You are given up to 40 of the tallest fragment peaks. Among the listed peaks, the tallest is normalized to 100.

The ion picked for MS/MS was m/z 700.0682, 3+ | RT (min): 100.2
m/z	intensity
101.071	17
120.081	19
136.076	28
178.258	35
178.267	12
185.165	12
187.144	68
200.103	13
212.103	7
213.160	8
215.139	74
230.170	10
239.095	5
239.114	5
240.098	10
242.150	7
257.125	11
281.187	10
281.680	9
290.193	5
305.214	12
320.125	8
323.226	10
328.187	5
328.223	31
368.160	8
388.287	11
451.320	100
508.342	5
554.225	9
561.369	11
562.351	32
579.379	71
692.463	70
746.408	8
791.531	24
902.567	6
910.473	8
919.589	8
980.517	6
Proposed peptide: TLLVDGFYAAQQVLQK(+304.21)
Estimated confidence: 99%
Modified residues: a TMTpro tag on K16
Chemical formula: C91[13C]7H157N21[15N]2O27
Precursor mass error: +1.6 ppm
Intensity explained: 83%
Cleavages seen: 9 of 15
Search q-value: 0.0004
Species: Mus musculus
Measured neutral mass: 2097.183 Da
Order taken from the database: T1-L2, V4-F7, Y8-A9, A10-Q11
Peak labels: y1+ 451.320, y2+ 579.379, y2++ 290.193, y3+ 692.463, y4+ 791.531, y5+ 919.589, b2+ 215.139, b3+ 328.223, b7+ 746.408, b9+ 980.517, y2-H2O+ 561.369, y2-NH3+ 562.351, y2-NH3++ 281.680, y5-NH3+ 902.567, a2+ 187.144, LV-CO internal 185.165, AQ internal 200.103, LV internal 213.160, LQ internal 242.150, QQ internal 257.125, DGF internal 320.125, LVD internal 328.187, GFY internal 368.160, Imm-Q 101.071, Imm-F 120.081, Imm-Y 136.076, cleaved tag 305.214

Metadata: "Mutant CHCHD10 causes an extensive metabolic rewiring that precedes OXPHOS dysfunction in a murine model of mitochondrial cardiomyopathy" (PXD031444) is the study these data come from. The sample is from Mus musculus. Experimental condition: material: heart. Digestion: trypsin. The mass spectrometer used was Orbitrap Fusion Lumos, with HCD as the fragmentation method.